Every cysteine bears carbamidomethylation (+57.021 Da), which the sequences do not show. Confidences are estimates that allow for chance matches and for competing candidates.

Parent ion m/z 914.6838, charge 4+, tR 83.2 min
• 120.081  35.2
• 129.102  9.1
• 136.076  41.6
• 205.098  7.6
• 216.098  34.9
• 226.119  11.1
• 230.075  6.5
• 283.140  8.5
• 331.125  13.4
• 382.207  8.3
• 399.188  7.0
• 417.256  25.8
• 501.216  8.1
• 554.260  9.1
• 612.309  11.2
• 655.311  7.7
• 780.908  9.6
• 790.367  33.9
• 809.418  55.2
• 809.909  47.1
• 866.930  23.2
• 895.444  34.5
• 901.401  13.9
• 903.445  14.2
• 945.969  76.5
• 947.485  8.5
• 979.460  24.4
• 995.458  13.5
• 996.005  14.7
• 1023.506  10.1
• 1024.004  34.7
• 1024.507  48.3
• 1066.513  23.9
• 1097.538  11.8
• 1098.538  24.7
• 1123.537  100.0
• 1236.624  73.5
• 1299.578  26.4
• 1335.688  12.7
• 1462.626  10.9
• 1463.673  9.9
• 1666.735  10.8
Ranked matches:
#1 TNDEEVGRPVSDYFGVTGDGPQVIGYIEEDNRK, probability 0.99
PTMs: none
Molecular formula: C157H239N43O58
Theoretical neutral mass: 3654.7074 Da
Error: -0.4 ppm
Cleavages seen: 19 of 32
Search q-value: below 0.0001
Protein match: protein disulfide-isomerase (LOC101261717, A0A3Q7H0A4)
Protein positions: 340-372
Measured neutral mass: 3654.706 Da
Peaks accounted for:
F immonium 120.08
y1-H2O 129.10
Y immonium 136.08
int. FG 205.10
b2 216.10
int. PQ 226.12
int. ND 230.08
int. GPQ 283.14
b3 331.13
int. GPQV 382.21
int. PVSD 399.19
y3 417.26
y13++ 780.91
y6 790.37
y14++ 809.42
y15++ 866.93
y16++ 895.44
b8 901.40
y7 903.45
y17++ 945.97
y19++ 1024.00
y19++ M+1 1024.51
y8 1066.51
y9 1123.54
y10 1236.62
b12 1299.58
y11 1335.69
b13 1462.63
b15 1666.74

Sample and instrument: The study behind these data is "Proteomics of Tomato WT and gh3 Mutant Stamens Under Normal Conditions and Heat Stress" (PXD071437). Derived from Solanum lycopersicum. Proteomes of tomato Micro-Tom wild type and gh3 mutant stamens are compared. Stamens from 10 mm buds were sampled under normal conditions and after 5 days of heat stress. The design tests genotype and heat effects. The sample: strain: Micro-Tom; material: stamens from 10 mm floral buds. The enzyme used for digestion was trypsin. MS instrument: Q Exactive.